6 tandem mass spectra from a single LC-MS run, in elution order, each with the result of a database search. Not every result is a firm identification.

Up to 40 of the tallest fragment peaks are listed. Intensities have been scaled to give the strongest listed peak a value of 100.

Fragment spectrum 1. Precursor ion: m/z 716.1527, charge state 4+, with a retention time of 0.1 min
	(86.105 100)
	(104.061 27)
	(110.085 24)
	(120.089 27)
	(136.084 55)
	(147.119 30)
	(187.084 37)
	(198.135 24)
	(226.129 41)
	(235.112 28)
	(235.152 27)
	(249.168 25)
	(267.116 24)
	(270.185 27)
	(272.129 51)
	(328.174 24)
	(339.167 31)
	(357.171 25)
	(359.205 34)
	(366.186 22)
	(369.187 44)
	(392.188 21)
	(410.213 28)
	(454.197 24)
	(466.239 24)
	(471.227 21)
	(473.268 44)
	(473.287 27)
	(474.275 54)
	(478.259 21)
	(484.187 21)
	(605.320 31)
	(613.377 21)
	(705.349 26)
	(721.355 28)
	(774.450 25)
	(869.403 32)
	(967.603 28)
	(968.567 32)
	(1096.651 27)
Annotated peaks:
y9+: 1096.651
y13++: 774.450
Hits:
1. VYGGELNAQILGVISNHEILRPLVEK (prob. 60%)

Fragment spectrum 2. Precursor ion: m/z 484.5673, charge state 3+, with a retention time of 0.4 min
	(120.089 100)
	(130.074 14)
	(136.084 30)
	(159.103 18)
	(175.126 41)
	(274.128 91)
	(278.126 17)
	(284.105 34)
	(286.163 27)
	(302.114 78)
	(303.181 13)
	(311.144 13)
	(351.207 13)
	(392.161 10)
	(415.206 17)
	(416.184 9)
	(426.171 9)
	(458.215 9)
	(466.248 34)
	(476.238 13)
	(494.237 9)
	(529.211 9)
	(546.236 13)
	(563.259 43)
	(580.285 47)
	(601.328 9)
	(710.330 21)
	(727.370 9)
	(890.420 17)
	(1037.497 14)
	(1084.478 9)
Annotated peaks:
b2+: 302.114
y4+: 580.285
y4-NH3+: 563.259
b2-H2O+: 284.105
y3+: 466.248
y5-NH3+: 710.330
y6+: 890.420
b3+: 415.206
y7+: 1037.497
y2+: 303.181
y5+: 727.370
Hits:
1. DWLFYFNYQR (prob. 99%)
Backbone bonds with an ion: 7 of 9
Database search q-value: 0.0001
Order not fixed by the main ion series: D1-W2, Q9-R10

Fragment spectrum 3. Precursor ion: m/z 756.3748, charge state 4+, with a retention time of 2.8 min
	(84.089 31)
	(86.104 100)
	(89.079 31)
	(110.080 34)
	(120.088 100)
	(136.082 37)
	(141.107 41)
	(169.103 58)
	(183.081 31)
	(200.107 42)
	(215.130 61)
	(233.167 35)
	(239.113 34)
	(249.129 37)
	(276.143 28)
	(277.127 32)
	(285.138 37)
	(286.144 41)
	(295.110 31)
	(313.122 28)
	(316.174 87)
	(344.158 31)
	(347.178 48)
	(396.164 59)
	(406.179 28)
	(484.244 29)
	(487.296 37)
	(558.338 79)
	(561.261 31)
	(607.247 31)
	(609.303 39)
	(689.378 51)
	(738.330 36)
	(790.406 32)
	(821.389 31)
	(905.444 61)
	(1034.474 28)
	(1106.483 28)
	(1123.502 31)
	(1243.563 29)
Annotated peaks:
b3+: 347.178
y5+: 609.303
y6+: 738.330
y9+: 1123.502
y10-NH3+: 1243.563
y9-NH3+: 1106.483
Hits:
1. AQFFENSVLLPAFINAHTHFEFSNNK (prob. 60%)

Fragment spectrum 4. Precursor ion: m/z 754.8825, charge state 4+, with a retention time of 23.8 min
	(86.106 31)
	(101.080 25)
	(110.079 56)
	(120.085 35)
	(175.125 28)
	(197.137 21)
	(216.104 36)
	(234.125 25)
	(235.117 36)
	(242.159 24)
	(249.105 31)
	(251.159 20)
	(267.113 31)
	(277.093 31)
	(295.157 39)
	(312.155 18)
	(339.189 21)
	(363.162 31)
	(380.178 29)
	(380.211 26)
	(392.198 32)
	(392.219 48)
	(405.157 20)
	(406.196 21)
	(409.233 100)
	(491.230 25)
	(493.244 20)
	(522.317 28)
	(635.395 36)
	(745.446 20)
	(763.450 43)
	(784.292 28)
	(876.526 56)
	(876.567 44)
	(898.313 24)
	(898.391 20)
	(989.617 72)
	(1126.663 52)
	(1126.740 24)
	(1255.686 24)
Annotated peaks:
y3+: 409.233
y8+: 989.617
y7+: 876.526
y9+: 1126.663
y6+: 763.450
y2-NH3+: 295.157
y5+: 635.395
y3-NH3+: 392.198
int SQF: 363.162
b6+: 784.292
y4+: 522.317
int HQNL: 493.244
Hits:
1. M[Oxidation]EQNHQNLQSQFFIEHILQILPHR (prob. 90%)
Backbone bonds with an ion: 8 of 23
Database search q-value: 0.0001
From protein: 3-hydroxyacyl-[acyl-carrier-protein] dehydratase FabZ (fabZ, A0A0J8JTU1)
Position in protein: 1-24
Order not fixed by the main ion series: M1-Q6, N7-E15, P22-R24

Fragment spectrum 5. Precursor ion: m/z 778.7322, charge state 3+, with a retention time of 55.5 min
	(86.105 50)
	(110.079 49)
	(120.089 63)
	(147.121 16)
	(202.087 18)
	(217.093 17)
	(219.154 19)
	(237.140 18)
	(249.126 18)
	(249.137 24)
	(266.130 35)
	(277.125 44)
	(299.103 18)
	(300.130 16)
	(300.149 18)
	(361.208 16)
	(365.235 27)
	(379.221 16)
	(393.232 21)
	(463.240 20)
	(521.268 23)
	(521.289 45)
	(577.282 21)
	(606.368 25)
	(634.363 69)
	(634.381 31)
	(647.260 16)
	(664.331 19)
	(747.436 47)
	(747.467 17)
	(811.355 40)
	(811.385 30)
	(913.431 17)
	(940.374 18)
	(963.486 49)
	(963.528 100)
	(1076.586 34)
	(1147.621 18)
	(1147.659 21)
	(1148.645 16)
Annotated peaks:
b9+: 963.528
b6+: 634.363
b5+: 521.289
y7+: 811.385
a4+: 365.235
b4+: 393.232
y5+: 577.282
b11+: 1147.659
y4+: 463.240
b7+: 747.467
Hits:
1. GVVHQLITDLAVFEFSNNAMK at M+1 (prob. 85%)
2. GVVHQLITDLAVFEFSDNAMK (prob. 5%)
The evidence is split between these peptides.
Backbone bonds with an ion: 9 of 20
Order not fixed by the main ion series: G1-H4, T8-D9, L10-A11, V12-E14, F15-S16, N18-K21

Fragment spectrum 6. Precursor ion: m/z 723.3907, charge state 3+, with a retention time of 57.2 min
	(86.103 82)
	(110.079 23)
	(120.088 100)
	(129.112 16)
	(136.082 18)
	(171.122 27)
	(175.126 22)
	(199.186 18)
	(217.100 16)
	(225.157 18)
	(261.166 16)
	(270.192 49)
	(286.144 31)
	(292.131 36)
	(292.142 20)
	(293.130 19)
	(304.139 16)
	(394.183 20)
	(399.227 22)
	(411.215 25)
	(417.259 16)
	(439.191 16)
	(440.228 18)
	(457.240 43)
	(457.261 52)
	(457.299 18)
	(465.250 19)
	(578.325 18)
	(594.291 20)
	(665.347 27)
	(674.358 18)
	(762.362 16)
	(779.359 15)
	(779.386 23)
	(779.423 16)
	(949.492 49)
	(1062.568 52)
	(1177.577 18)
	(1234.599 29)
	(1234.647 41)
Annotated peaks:
y10+: 1062.568
y9+: 949.492
y12+: 1234.647
b3+: 292.131
y6+: 665.347
y7+: 779.386
int GFFI: 465.250
y13++: 674.358
y4-NH3+: 440.228
b4+: 439.191
y7-NH3+: 762.362
Imm-R: 129.112
Hits:
1. SGFFIGVILGDIGINAHPNAR (prob. 90%)
Backbone bonds with an ion: 8 of 20
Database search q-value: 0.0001
Order not fixed by the main ion series: S1-F3, I5-I8, G10-D11, G13-I14, A16-R21

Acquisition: Conditions of this sample: organism: Helicobacter pylori. Digestion of the proteins employed trypsin.